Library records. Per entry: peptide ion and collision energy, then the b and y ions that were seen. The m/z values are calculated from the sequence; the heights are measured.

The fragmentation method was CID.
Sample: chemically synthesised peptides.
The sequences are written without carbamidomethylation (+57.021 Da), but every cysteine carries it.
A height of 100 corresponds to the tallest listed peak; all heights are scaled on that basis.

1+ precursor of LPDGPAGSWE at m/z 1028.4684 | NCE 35
334.140/2% = y2
383.193/2% = b4
421.172/1% = y3
478.193/2% = y4
549.230/3% = y5
551.282/35% = b6
608.304/25% = b7
646.283/50% = y6
695.336/33% = b8
703.305/86% = y7
818.332/22% = y8
881.415/69% = b9
915.384/100% = y9

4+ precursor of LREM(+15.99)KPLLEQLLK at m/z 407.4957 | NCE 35
130.602/8% = y2(2+)
147.113/14% = y1
187.144/6% = y3(2+)
200.121/1% = b3(2+)
225.460/3% = b5(3+)
251.173/12% = y4(2+)
257.811/3% = b6(3+)
260.197/25% = y2
270.192/4% = b2
273.639/2% = b4(2+)
295.506/4% = b7(3+)
315.695/6% = y5(2+)
333.200/27% = b8(3+)
337.686/5% = b5(2+)
361.238/5% = y9(3+)
372.237/6% = y6(2+)
373.281/58% = y3
376.214/84% = b9(3+)
386.213/7% = b6(2+)
399.235/100% = b3
418.901/21% = b10(3+)
428.779/4% = y7(2+)
442.755/40% = b7(2+)
453.263/5% = y11(3+)
456.595/5% = b11(3+)
477.305/3% = y8(2+)
494.290/5% = b12(3+)
499.297/79% = b8(2+)
501.340/52% = y4
505.297/10% = y12(3+)
541.353/2% = y9(2+)
546.270/8% = b4
563.818/57% = b9(2+)
627.847/26% = b10(2+)
630.382/16% = y5
684.389/15% = b11(2+)
757.442/1% = y12(2+)

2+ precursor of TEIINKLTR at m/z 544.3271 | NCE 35
175.119/13% = y1
231.098/65% = b2
259.176/15% = y4(2+)
276.167/38% = y2
316.198/5% = y5(2+)
344.182/45% = b3
350.205/1% = b6(2+)
372.740/12% = y6(2+)
389.251/50% = y3
406.747/3% = b7(2+)
429.282/100% = y7(2+)
457.266/25% = b4
493.803/8% = y8(2+)
517.346/20% = y4
571.309/4% = b5
631.389/89% = y5
699.404/23% = b6
744.473/89% = y6
812.488/39% = b7
857.557/81% = y7
913.535/20% = b8

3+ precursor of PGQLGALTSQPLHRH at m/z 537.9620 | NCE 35
155.081/2% = b2
156.077/2% = y1
225.122/1% = y3(2+)
283.140/25% = b3
312.178/6% = y2
330.190/17% = y5(2+)
394.220/1% = y6(2+)
396.224/18% = b4
437.736/6% = y7(2+)
449.237/11% = y3
453.246/3% = b5
488.260/15% = y8(2+)
524.283/13% = b6
544.802/4% = y9(2+)
562.321/3% = y4
580.320/8% = y10(2+)
608.831/100% = y11(2+)
637.367/9% = b7
650.854/3% = b13(2+)
659.374/43% = y5
665.373/29% = y12(2+)
728.905/32% = b14(2+)
738.414/16% = b8
757.913/33% = y14(2+)
787.432/3% = y6
825.446/2% = b9
874.464/2% = y7
953.505/3% = b10
975.512/1% = y8

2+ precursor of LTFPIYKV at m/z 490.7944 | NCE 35
215.139/32% = b2
246.181/9% = y2
261.668/2% = y4(2+)
310.194/2% = y5(2+)
362.207/5% = b3
383.729/55% = y6(2+)
409.245/6% = y3
432.255/29% = b7(2+)
434.252/6% = y7(2+)
459.260/4% = b4
522.329/2% = y4
572.344/3% = b5
619.381/82% = y5
735.408/15% = b6
766.450/100% = y6
863.503/11% = b7
867.497/7% = y7

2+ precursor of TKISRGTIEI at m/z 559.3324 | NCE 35
230.150/8% = b2
261.145/5% = y2
343.234/8% = b3
372.722/4% = b7(2+)
374.229/4% = y3
388.219/1% = y7(2+)
429.264/13% = b8(2+)
430.266/8% = b4
444.761/5% = y8(2+)
475.276/9% = y4
493.785/100% = b9(2+)
508.809/9% = y9(2+)
532.298/13% = y5
586.367/5% = b5
688.399/6% = y6
744.436/5% = b7
775.431/32% = y7
857.520/27% = b8
888.515/60% = y8
986.563/6% = b9

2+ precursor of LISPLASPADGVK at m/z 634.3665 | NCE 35
227.175/9% = b2
303.203/2% = y3
314.207/12% = b3
477.766/57% = y10(2+)
521.282/100% = y11(2+)
524.344/3% = b5
577.824/2% = y12(2+)
586.320/9% = y6
595.381/10% = b6
673.352/21% = y7
682.413/3% = b7
744.389/15% = y8
857.473/4% = y9
954.525/42% = y10
965.530/1% = b10
1041.557/44% = y11
1121.620/2% = b12

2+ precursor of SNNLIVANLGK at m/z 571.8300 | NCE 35
202.082/10% = b2
204.134/4% = y2
316.125/10% = b3
317.218/5% = y3
429.209/43% = b4
431.261/18% = y4
471.293/3% = y9(2+)
502.298/35% = y5
528.314/2% = y10(2+)
542.293/39% = b5
601.367/87% = y6
641.362/14% = b6
712.399/8% = b7
714.451/100% = y7
826.442/2% = b8
827.535/18% = y8
939.526/5% = b9
941.578/18% = y9
996.547/2% = b10

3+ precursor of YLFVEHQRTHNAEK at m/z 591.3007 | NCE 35
277.155/7% = b2
424.223/2% = b3
492.254/2% = y8(2+)
537.280/5% = b8(2+)
560.784/5% = y9(2+)
625.305/8% = y10(2+)
674.839/20% = y11(2+)
748.873/100% = b12(2+)
804.916/7% = y13(2+)
813.395/8% = b13(2+)

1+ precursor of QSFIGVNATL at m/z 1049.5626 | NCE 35
363.166/2% = b3
418.230/2% = y4
517.298/11% = y5
533.272/4% = b5
574.320/26% = y6
632.340/30% = b6
687.404/60% = y7
746.383/26% = b7
817.420/57% = b8
834.472/32% = y8
918.468/100% = b9
921.504/9% = y9